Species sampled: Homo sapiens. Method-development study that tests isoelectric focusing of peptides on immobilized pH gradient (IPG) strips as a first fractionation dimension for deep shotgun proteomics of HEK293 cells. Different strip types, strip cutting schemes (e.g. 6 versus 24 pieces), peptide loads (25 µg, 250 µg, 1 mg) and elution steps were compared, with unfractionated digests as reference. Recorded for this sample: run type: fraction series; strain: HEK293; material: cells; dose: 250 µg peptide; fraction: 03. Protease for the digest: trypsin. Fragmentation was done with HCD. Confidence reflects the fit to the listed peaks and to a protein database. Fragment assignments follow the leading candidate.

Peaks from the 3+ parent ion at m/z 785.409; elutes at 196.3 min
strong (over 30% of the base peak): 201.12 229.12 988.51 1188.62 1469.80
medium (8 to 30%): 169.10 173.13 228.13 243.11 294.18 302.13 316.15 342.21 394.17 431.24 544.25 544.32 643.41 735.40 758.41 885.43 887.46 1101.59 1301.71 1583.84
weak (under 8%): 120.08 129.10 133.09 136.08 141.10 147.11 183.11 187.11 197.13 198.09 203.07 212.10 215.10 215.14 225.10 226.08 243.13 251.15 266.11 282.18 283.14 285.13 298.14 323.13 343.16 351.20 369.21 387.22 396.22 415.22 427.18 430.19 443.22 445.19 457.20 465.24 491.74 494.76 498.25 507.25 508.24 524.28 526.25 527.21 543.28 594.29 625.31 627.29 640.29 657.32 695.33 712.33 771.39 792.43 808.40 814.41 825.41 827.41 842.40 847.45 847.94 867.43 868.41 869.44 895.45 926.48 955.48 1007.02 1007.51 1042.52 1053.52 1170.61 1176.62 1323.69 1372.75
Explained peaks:
  147.11 y1
  294.18 y2
  431.24 y3
  544.32 y4
  758.41 y6
  887.46 y7
  988.51 y8
  494.76 y8++
  1101.59 y9
  1188.62 y10
  1301.71 y11
  1372.75 y12
  1469.80 y13
  735.40 y13++
  1583.84 y14
  792.43 y14++
  1007.02 y18++
  229.12 b2
  771.39 b7
  885.43 b8
  1053.52 b10
  129.10 y1-H2O
  1170.61 y10-H2O
  847.45 y15-H2O++
  847.94 y15-NH3++
  526.25 b5-H2O
  868.41 b8-NH3
  201.12 a2
  141.10 int. PA-CO
  169.10 int. PA
  187.11 int. DV-CO
  197.13 int. IT-H2O
  203.07 int. SD
  212.10 int. NP
  215.10 int. DV
  215.14 int. IT
  228.13 int. VQ
  243.11 int. QN
  243.13 int. EL
  251.15 int. LH
  282.18 int. PAI
  283.14 int. NPA
  285.13 int. HF
  298.14 int. LSD-H2O
  302.13 int. SDV
  316.15 int. LSD
  343.16 int. DVQ
  369.21 int. PAIS
  396.22 int. NPAI
  415.22 int. LSDV
  430.19 int. SDVQ
  445.19 int. ELSD
  457.20 int. DVQN
  465.24 int. N(deam)VLH
  120.08 imm F
  1007.51 y18++ 13C
Top candidate: VELSDVQNPAISITEN(deam)VLHFK 0.99
Share of listed intensity explained: 76%; Protein match: Very-long-chain (3R)-3-hydroxyacyl-CoA dehydratase 3 (HACD3, Q9P035); Residues: 23-43; Protein's organism: Homo sapiens; Observed mass: 2353.205 Da